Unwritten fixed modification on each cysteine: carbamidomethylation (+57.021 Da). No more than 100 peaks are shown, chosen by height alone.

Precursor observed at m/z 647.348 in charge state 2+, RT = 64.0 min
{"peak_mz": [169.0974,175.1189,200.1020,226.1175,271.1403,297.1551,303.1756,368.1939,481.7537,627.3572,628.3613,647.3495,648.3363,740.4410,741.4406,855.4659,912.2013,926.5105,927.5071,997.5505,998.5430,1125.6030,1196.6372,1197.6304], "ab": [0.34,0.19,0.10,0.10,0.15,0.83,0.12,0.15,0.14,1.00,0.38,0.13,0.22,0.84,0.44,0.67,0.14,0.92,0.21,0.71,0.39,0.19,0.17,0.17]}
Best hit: PAQAADLPQVQR, 99%
Modifications: none
Elemental formula: C55H92N18O18
Calculated mass: 1292.6837 Da
Matched intensity: 90%
Bond coverage: 9 of 11
Protein match: Arginine N-succinyltransferase subunit alpha (astA, P80357)
Stretches of unproven order: P8-V10
Ion assignments: 175.1189 y1, 303.1756 y2, 627.3572 y5, 740.4410 y6, 855.4659 y7, 926.5105 y8, 997.5505 y9, 1125.6030 y10, 1196.6372 y11, 169.0974 b2, 297.1551 b3, 368.1939 b4, 647.3495 precursor(2+), 200.1020 internal-AQ, 226.1175 internal-PQ, 271.1403 internal-AQA, 628.3613 y5 isotope, 741.4406 y6 isotope, 927.5071 y8 isotope, 1197.6304 y11 isotope

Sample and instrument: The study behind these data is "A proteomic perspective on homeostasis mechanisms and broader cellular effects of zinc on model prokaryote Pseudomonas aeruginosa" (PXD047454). The origin of the sample is Pseudomonas aeruginosa PAO1. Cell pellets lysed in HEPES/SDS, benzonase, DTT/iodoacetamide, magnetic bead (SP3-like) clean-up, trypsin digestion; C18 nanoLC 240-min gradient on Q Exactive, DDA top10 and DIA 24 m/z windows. The proteins had been digested by trypsin. Mass spectrometer used: Q Exactive.